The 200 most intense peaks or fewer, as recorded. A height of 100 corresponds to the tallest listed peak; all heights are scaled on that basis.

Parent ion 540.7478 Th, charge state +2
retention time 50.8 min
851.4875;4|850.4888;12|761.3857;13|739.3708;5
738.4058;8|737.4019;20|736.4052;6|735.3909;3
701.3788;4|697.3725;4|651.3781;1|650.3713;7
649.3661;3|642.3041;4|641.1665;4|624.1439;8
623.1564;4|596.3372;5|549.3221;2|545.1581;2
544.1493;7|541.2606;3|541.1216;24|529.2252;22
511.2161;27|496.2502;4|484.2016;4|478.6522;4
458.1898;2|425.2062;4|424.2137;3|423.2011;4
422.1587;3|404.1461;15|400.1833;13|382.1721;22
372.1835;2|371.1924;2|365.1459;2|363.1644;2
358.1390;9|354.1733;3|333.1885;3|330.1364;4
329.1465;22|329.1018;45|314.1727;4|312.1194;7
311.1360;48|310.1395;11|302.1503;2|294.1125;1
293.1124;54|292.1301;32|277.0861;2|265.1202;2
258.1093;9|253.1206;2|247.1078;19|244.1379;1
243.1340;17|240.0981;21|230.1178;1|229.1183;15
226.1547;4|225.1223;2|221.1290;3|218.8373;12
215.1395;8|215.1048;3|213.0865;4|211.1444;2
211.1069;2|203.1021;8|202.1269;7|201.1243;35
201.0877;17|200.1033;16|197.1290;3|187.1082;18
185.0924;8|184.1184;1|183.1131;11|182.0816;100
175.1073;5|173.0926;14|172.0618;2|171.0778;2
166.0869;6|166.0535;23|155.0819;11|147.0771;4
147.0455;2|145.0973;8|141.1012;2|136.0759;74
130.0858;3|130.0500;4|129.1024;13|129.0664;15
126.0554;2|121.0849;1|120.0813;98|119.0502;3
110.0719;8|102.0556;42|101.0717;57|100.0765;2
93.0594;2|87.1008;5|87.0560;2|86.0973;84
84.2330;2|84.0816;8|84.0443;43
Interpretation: EAQAEIEQY (0.99)
Monoisotopic mass: 1079.4771 Da
Error: +3.6 ppm
Backbone bonds with an ion: 7 of 8
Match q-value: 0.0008
Source protein: V-type proton ATPase subunit G 1 (ATP6V1G1, O75348)
What each peak is:
| m/z | ion |
|---|---|
| 182.08 | y_1 |
| 86.10 | L/I immonium |
| 136.08 | Y immonium |
| 101.07 | Q immonium |
| 293.11 | y_2-NH3 |
| 311.14 | b_3-H2O |
| 84.04 | E-H2O immonium |
| 102.06 | a_1 |
| 292.13 | y_2-H2O |
| 511.22 | b_5-H2O |
| 329.15 | b_3 |
| 382.17 | b_4-H2O |
| 529.23 | b_5 |
| 240.10 | int(EQ-H2O) |
| 243.13 | int(EI) |
| 201.09 | b_2 |
| 200.10 | int(AQ) |
| 173.09 | a_2 |
| 400.18 | b_4 |
| 310.14 | y_2 |
| 258.11 | int(EQ) |
| 215.14 | int(EI-CO) |
| 312.12 | b_3-NH3 |
| 87.10 | L/I immonium M+1 |
| 642.30 | b_6 |
| 314.17 | int(AEI) |
| 422.16 | y_3-NH3 |
| 225.12 | int(EI-H2O) |
| 371.19 | int(IEQ) |
| 294.11 | y_2-NH3 M+1 |
| 244.14 | int(EI) M+1 |

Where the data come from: Source species: Homo sapiens. Sample conditions: extract: MHC class I immunoprecipitated peptides. Measurement was carried out with no protease digestion. Recorded on orbitrap.